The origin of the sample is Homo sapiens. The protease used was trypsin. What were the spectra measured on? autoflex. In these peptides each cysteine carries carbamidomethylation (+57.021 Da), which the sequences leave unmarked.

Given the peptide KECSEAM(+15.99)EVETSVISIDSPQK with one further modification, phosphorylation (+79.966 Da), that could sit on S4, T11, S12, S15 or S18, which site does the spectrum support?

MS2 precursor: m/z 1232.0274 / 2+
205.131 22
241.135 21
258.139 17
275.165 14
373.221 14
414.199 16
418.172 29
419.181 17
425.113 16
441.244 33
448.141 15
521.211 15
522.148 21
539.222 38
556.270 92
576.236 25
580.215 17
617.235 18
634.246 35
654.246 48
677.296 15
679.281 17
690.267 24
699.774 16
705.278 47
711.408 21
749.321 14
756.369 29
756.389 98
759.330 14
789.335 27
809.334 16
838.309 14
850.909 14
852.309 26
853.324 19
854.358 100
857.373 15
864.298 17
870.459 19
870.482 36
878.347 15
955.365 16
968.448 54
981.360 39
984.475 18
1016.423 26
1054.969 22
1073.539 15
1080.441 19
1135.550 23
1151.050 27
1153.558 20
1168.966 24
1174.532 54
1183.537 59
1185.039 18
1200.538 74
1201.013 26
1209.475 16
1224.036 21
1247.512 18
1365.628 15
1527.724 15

A modification at S18 accounts for y4 at 539.222 and y5 at 654.246, whereas one at S15 does not. For y4 at 539.222, y5 at 654.246 and y7 at 854.358, S18 gives a match and placement on S12 gives none. Fits S18, not T11: y4 at 539.222, y5 at 654.246 and y7 at 854.358. The modified site is S18, giving KECSEAM(+15.99)EVETSVISIDS(+79.97)PQK.

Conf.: confident, 98%
Fragment assignments:
258.139 b2
275.165 y2
418.172 b3
441.244 y4-H3PO4
521.211 y4-H2O
539.222 y4
556.270 y5-H3PO4
617.235 b5-NH3
634.246 b5
654.246 y5
690.267 b12-H2O²⁺
705.278 b6
749.321 y6-H2O
756.389 y7-H3PO4
852.309 b7
854.358 y7
981.360 b8
1016.423 b9-CH4SO
1080.441 b9
1135.550 y10-H2O
1153.558 y10
1209.475 b10
1365.628 y12-H2O